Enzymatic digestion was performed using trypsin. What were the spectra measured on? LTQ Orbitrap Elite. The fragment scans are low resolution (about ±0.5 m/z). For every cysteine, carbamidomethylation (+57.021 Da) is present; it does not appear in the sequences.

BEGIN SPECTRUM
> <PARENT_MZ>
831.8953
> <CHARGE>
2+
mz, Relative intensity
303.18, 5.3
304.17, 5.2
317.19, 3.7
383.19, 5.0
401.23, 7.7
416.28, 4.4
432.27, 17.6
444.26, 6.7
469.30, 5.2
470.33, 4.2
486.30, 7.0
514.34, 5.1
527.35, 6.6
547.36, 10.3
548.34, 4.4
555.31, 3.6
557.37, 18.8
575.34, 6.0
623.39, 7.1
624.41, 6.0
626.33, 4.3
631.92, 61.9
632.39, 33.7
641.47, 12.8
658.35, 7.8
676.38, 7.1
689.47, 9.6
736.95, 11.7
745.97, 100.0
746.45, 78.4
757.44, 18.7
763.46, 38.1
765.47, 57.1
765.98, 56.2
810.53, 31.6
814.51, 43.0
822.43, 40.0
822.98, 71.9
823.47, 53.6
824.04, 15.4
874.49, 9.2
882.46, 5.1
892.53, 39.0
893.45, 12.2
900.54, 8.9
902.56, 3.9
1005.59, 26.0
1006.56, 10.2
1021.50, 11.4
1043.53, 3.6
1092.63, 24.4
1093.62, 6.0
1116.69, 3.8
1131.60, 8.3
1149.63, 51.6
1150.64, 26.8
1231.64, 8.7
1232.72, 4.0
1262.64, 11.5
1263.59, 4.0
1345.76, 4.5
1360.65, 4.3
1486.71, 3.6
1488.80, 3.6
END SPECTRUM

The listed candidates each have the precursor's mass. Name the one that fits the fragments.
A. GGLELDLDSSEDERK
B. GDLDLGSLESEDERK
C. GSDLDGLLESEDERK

Result: B, GDLDLGSLESEDERK.

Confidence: 99%
Peaks accounted for: 303.18 is y(2); 432.27 is y(3); 547.36 is y(4); 676.38 is y(5); 763.46 is y(6); 892.53 is y(7); 1005.59 is y(8); 1092.63 is y(9); 1149.63 is y(10); 575.34 is y(10)++; 1262.64 is y(11); 631.92 is y(11)++; 689.47 is y(12)++; 745.97 is y(13)++; 401.23 is b(4); 514.34 is b(5); 658.35 is b(7); 900.54 is b(9); 1116.69 is b(11); 1231.64 is b(12); 1360.65 is b(13); 874.49 is y(7)-H2O; 1131.60 is y(10)-H2O; 736.95 is y(13)-H2O++; 383.19 is b(4)-H2O; 882.46 is b(9)-H2O; 486.30 is a(5); 1488.80 is a(14); 822.98 is precursor-H2O++; 548.34 is y(4) 13C; 893.45 is y(7) 13C; 1006.56 is y(8) 13C; 1093.62 is y(9) 13C; 1150.64 is y(10) 13C; 1232.72 is b(12) 13C; 1263.59 is y(11) 13C